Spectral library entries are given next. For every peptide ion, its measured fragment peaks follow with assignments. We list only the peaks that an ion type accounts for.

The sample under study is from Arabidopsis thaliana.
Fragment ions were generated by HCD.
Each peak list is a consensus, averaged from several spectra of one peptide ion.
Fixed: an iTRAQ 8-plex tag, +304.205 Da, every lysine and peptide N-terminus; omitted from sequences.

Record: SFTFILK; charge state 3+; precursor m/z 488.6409
305.2094 10 tag ion
392.2405 68 b1
451.3148 92 y1
511.3134 23 a2
521.2982 20 b2-H2O
539.3088 43 b2
564.3966 50 y2
612.3668 19 a3
622.3445 100 b3-H2O
640.3550 53 b3
759.4262 20 a4
769.4093 12 b4-H2O
787.4225 21 b4
P(correct): 99%

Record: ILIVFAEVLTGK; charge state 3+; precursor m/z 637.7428
102.0547 7 E immonium
191.1178 12 internal FA-CO
201.0868 14 internal AE
215.1389 4 internal LT
219.1126 12 internal FA
219.1489 5 internal VF-CO
247.1442 5 internal VF
305.2101 11 tag ion
348.1553 7 internal FAE
390.2984 8 a1
418.2932 66 b1
451.3140 13 y1
503.3819 7 a2
508.3358 31 y2
531.3774 89 b2
609.3842 25 y3
616.4663 11 a3
644.4617 100 b3
743.5296 73 b4
890.5965 20 b5
961.6373 11 b6
1090.6791 9 b7
P(correct): 99%

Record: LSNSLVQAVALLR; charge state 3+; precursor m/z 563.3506
175.1184 71 y1
242.1487 34 internal AVA
271.1747 37 y2-NH3
299.1707 33 internal VQA
418.2927 100 b1
472.3224 53 y4
571.3904 53 y5
619.3629 57 b3
642.4269 66 y6
688.3902 51 b4-H2O
706.3974 80 b4
770.4867 52 y7
869.5481 27 y8
P(correct): 99%

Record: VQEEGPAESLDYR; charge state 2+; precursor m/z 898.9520
136.0754 8 Y immonium
158.0922 8 y1-NH3
175.1185 23 y1
298.1393 5 internal PAE
305.2108 4 tag ion
321.1549 10 y2-NH3
338.1817 100 y2
355.1599 3 internal EGPA
376.2816 6 a1
404.2768 21 b1
436.1813 3 y3-NH3
532.3352 8 b2
653.3248 8 y5
661.3792 5 b3
790.4174 5 b4
847.4401 4 b5
950.4491 3 y8
1007.4781 9 y9
P(correct): 99%